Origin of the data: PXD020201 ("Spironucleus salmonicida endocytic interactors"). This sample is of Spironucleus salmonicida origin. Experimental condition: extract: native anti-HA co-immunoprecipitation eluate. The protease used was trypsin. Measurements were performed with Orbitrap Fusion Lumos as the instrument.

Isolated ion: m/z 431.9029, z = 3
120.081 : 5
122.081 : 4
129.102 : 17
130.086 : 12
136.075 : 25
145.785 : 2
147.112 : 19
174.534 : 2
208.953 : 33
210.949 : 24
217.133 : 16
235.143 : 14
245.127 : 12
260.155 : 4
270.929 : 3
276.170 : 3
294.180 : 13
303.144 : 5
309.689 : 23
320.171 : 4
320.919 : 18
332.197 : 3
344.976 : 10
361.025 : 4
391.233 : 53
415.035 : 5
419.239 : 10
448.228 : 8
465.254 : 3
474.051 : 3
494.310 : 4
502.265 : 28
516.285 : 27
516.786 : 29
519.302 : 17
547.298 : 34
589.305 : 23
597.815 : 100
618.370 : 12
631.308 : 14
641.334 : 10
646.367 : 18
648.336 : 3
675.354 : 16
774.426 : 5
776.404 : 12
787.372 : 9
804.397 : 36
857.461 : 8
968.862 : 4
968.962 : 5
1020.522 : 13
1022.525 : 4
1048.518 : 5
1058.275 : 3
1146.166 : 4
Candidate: VYRQVQEPFK 99%
PTMs: none
Monoisotopic mass: 1292.6877 Da
Share of listed intensity explained: 63%
Taxon: Spironucleus salmonicida
Order not shown by the fragments: none
Identified fragments: 597.815 [y9++], 391.233 [y3], 547.298 [b4], 516.786 [y8++ isotope], 502.265 [y4-H2O], 516.285 [y8++], 136.075 [immonium Y], 589.305 [y9-NH3++], 147.112 [y1], 646.367 [b5], 129.102 [y1-H2O], 519.302 [a4], 235.143 [a2], 631.308 [y5-NH3], 294.180 [y2], 245.127 [b2-H2O], 130.086 [y1-NH3], 618.370 [a5], 419.239 [b3], 448.228 [int. YRQ], 774.426 [b6], 120.081 [immonium F], 320.171 [int. YR], 276.170 [y2-H2O], 648.336 [y5]